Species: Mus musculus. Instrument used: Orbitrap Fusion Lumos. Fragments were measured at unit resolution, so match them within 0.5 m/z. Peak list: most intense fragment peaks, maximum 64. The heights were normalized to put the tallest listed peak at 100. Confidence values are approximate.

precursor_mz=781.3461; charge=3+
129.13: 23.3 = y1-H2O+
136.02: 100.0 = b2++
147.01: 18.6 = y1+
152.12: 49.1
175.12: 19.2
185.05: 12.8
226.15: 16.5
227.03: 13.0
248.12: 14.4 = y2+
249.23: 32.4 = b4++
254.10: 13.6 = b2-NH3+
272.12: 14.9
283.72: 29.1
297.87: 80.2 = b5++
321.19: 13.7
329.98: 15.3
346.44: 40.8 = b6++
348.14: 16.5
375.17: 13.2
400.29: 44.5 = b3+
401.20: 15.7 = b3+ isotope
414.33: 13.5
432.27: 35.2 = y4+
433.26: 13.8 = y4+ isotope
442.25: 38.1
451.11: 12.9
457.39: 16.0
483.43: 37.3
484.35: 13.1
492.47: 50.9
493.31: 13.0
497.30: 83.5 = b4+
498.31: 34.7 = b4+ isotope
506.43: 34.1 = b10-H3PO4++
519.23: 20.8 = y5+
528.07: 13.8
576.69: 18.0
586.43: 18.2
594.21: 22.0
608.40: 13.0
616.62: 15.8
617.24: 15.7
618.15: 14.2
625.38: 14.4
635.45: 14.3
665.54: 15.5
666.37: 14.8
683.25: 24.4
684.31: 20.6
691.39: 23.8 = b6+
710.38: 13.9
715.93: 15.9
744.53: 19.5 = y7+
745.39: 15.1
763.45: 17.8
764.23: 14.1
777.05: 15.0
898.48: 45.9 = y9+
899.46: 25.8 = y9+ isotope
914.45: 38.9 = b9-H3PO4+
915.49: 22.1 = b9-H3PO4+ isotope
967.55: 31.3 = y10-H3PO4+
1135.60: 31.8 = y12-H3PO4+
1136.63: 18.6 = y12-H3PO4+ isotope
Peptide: NREPPPPGS(ph)PPAS(ph)PGPQSPSTK [99%]
Mods: phosphorylation on S9 and phosphorylation on S13
Calculated monoisotopic mass: 2341.0141 Da
Mass error: +1.0 ppm
Bonds covered: 11 of 21
Protein: Ral guanine nucleotide dissociation stimulator-like 3 (Rgl3, Q3UYI5)
Location: 560-581
Order not fixed by the main ion series: N1-R2, P7-S13, P14-G15, P16-Q17, P19-S20